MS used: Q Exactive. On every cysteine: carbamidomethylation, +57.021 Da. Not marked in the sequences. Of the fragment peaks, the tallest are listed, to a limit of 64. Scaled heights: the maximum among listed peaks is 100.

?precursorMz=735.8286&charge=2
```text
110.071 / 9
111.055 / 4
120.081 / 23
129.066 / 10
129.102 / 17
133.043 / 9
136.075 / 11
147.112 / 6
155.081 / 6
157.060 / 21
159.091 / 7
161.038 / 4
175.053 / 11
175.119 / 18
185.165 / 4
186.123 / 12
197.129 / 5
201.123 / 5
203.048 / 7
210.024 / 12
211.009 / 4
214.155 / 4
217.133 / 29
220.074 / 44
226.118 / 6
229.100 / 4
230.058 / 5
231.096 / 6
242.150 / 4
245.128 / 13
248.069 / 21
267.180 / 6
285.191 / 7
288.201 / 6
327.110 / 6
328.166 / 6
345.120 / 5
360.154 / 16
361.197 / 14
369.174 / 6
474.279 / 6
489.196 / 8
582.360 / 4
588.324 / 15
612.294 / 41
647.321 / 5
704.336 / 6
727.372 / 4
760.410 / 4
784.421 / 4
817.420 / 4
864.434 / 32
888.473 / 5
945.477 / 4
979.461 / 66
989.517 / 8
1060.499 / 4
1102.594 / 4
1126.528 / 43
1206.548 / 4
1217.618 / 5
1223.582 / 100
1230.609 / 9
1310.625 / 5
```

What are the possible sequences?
{"CSPFDEFNLWR": "99%"}

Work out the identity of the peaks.
175.119	y(1) +R
361.197	y(2) +W
474.279	y(3) +L
588.324	y(4) +N
864.434	y(6) +EF
979.461	y(7) +D
1126.528	y(8) +F
1223.582	y(9) +P
612.294	y(9)++
248.069	b(2) +CS
345.120	b(3) +P
1206.548	y(9)-NH3
230.058	b(2)-H2O
327.110	b(3)-H2O
133.043	a(1)
220.074	a(2)
217.133	int. PF-CO
245.128	int. PF
360.154	int. PFD
489.196	int. PFDE
120.081	immonium F
159.091	immonium W

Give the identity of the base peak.
At m/z 1223.582: y(9), corresponding to the last 9 residues (PFDEFNLWR), charge 1+.

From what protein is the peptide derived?
Transcription termination factor 2 (TTF2, Q9UNY4), residues 785 to 795.